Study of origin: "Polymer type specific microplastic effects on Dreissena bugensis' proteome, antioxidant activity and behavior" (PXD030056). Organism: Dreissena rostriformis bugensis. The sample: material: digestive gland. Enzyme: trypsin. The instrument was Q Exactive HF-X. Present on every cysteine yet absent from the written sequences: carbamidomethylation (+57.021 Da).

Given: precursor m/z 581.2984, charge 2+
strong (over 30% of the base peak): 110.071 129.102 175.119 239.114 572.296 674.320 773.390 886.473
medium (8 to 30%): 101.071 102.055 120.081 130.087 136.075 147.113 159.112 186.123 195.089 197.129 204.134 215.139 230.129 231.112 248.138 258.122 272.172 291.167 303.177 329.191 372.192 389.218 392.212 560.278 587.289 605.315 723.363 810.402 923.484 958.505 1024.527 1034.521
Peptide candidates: {"HTLSPSFTSGK": "confident, 99%"}
Modified residues: none
Formula: C51H80N14O17
Matched intensity: 52%
Bonds covered: 8 of 10
Protein match: Cytochrome P450 (DPMN_072090, A0A9D3Z861)
Location: 133-143
Observed mass: 1160.582 Da
Fragment ions:
147.113	y1
204.134	y2
291.167	y3
392.212	y4
723.363	y7
810.402	y8
923.484	y9
1024.527	y10
239.114	b2
129.102	y1-H2O
130.087	y1-NH3
186.123	y2-H2O
572.296	precursor-H2O 2+
197.129	int TL-H2O
215.139	int TL
110.071	imm H
120.081	imm F